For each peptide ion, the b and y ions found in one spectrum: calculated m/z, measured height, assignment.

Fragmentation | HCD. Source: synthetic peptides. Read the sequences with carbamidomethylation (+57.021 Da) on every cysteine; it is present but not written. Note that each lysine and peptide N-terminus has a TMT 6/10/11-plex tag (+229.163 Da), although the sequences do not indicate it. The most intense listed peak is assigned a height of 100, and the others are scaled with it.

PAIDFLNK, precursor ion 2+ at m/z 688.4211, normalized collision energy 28
[1049.62, 6.00] y7
[1000.57, 6.00] b7
[978.58, 9.00] y6
[886.52, 10.00] b6
[865.50, 27.00] y5
[773.44, 9.00] b5
[750.47, 77.98] y4
[626.37, 100.00] b4
[603.40, 13.00] y3
[511.34, 37.01] b3
[490.32, 23.00] y2
[398.26, 32.01] b2
[376.28, 21.00] y1

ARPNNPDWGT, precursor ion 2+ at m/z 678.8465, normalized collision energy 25
[1180.61, 1.00] b8
[994.53, 7.00] b7
[900.38, 1.00] y8
[782.45, 6.00] b5
[668.40, 1.00] b4
[619.32, 25.00] b9^2+
[590.81, 31.01] b8^2+
[575.25, 5.00] y5
[497.77, 100.00] b7^2+
[457.31, 3.00] b2
[440.25, 2.00] b6^2+
[391.73, 6.00] b5^2+
[363.17, 3.00] y3
[301.21, 1.00] b1
[177.09, 1.00] y2

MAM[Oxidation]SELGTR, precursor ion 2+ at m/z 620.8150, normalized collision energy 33
[1066.51, 19.60] b8
[965.46, 5.88] b7
[908.44, 17.65] b6
[880.42, 15.69] y8
[809.38, 7.84] y7
[795.36, 41.19] b5
[666.32, 7.84] b4
[662.35, 15.69] y6
[579.28, 17.65] b3
[575.31, 100.00] y5
[446.27, 98.05] y4
[432.25, 27.44] b2
[361.21, 50.98] b1
[175.12, 96.09] y1

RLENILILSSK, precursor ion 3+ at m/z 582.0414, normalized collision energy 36
[1194.78, 2.00] b8
[1081.69, 11.00] b7
[968.61, 26.00] b6
[889.59, 6.00] y6
[855.52, 16.00] b5
[776.51, 29.00] y5
[742.44, 7.00] b4
[663.42, 64.99] y4
[641.41, 4.00] b9^2+
[628.40, 2.00] b3
[597.89, 14.00] b8^2+
[550.34, 83.01] y3
[541.35, 50.98] b7^2+
[484.81, 100.00] b6^2+
[463.31, 30.00] y2
[428.27, 45.00] b5^2+
[386.27, 1.00] b1
[376.28, 14.00] y1
[371.72, 25.00] b4^2+
[314.70, 6.00] b3^2+
[193.64, 1.00] b1^2+

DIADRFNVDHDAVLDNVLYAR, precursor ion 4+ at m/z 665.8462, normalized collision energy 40
[1275.65, 2.00] b9
[1133.63, 3.00] y10
[1062.59, 5.00] y9
[963.53, 18.99] y8
[947.51, 2.00] b6
[850.44, 22.00] y7
[849.43, 3.00] b13^2+
[799.89, 11.00] b12^2+
[764.37, 24.00] b11^2+
[735.41, 18.99] y6
[706.86, 6.00] b10^2+
[644.35, 8.00] b4
[642.66, 1.00] b15^3+
[638.33, 100.00] b9^2+
[621.37, 6.00] y5
[580.82, 7.00] b8^2+
[567.32, 5.00] y10^2+
[566.62, 2.00] b13^3+
[533.60, 16.00] b12^3+
[531.28, 10.00] b7^2+
[529.32, 2.00] b3
[522.30, 20.00] y4
[509.92, 72.02] b11^3+
[500.92, 1.00] y13^3+
[474.26, 2.00] b6^2+
[471.58, 16.00] b10^3+
[462.58, 7.00] y12^3+
[458.28, 3.00] b2
[409.22, 9.00] y3
[400.73, 4.00] b5^2+
[345.20, 7.00] b1
[246.16, 4.00] y2
[175.12, 13.00] y1

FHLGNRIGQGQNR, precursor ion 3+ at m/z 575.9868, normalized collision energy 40
[1099.57, 5.36] y10
[798.45, 14.28] b5
[776.42, 30.35] b12^2+
[772.41, 48.22] y7
[719.40, 16.08] b11^2+
[684.40, 8.93] b4
[675.36, 28.56] y12^2+
[659.32, 87.50] y6
[655.37, 17.86] b10^2+
[627.38, 19.64] b3
[626.86, 14.28] b9^2+
[606.83, 19.64] y11^2+
[602.30, 8.93] y5
[562.83, 8.93] b8^2+
[550.29, 14.28] y10^2+
[514.30, 89.31] b2
[477.78, 17.86] b6^2+
[474.24, 21.42] y4
[464.76, 3.57] y8^2+
[417.22, 5.36] y3
[399.73, 3.57] b5^2+
[377.24, 50.00] b1
[342.71, 12.50] b4^2+
[314.19, 5.36] b3^2+
[289.16, 7.14] y2
[257.65, 19.64] b2^2+
[175.12, 100.00] y1

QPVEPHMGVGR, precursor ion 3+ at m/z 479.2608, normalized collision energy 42
[1078.55, 1.00] y10
[882.43, 2.00] y8
[780.45, 2.00] b5
[753.38, 15.00] y7
[683.39, 34.01] b4
[656.33, 16.00] y6
[554.35, 23.00] b3
[519.27, 54.00] y5
[459.26, 2.00] b6^2+
[455.28, 10.00] b2
[388.23, 33.01] y4
[377.19, 5.00] y7^2+
[358.23, 100.00] b1
[331.21, 2.00] y3
[328.67, 21.00] y6^2+
[232.14, 4.00] y2
[175.12, 18.01] y1

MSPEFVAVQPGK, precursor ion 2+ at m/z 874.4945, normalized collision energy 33
[1387.78, 4.00] y11
[1300.75, 8.00] y10
[1218.64, 16.00] b9
[1090.58, 15.00] b8
[1074.65, 4.00] y8
[991.51, 18.99] b7
[927.58, 6.00] y7
[920.47, 18.01] b6
[828.51, 18.01] y6
[821.41, 18.01] b5
[757.48, 10.00] y5
[674.34, 14.00] b4
[658.41, 18.99] y4
[545.30, 1.00] b3
[530.35, 100.00] y3
[448.24, 37.99] b2
[433.30, 5.00] y2
[376.28, 11.00] y1
[361.21, 28.00] b1

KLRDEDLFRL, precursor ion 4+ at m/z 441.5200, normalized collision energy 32
[907.45, 1.00] y7
[792.43, 4.00] y6
[738.43, 1.00] b8^2+
[664.90, 6.00] b7^2+
[663.38, 9.00] y5
[608.36, 9.00] b6^2+
[588.82, 2.00] y9^2+
[548.36, 27.00] y4
[532.28, 3.00] y8^2+
[492.63, 11.00] b8^3+
[486.32, 1.00] b4^2+
[443.60, 15.00] b7^3+
[435.27, 43.99] y3
[428.81, 1.00] b3^2+
[405.91, 100.00] b6^3+
[367.57, 14.00] b5^3+
[350.76, 9.00] b2^2+
[324.55, 30.00] b4^3+
[294.22, 7.00] b1^2+
[288.20, 5.00] y2
[286.21, 5.00] b3^3+
[274.68, 1.00] y4^2+
[132.10, 3.00] y1

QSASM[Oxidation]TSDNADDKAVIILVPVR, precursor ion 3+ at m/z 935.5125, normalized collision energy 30
[1468.61, 15.00] b12
[1353.58, 11.00] b11
[1224.15, 5.00] y21^2+
[1217.65, 7.00] b19^2+
[1168.11, 9.00] b18^2+
[1111.57, 8.00] b17^2+
[1055.03, 14.00] b16^2+
[1053.47, 18.99] b8
[1028.09, 6.00] y17^2+
[998.49, 11.00] b15^2+
[979.67, 15.00] y9
[977.56, 23.00] y16^2+
[948.95, 6.00] b14^2+
[876.53, 58.98] y14^2+
[819.51, 9.00] y13^2+
[809.56, 20.00] y7
[783.99, 8.00] y12^2+
[750.37, 5.00] b5
[726.48, 73.00] y11^2+
[696.48, 23.00] y6
[668.97, 100.00] y10^2+
[603.33, 17.00] b4
[583.39, 12.00] y5
[516.30, 26.00] b3
[470.31, 15.00] y4
[445.26, 23.00] b2
[371.24, 45.00] y3
[358.23, 42.99] b1
[175.12, 45.00] y1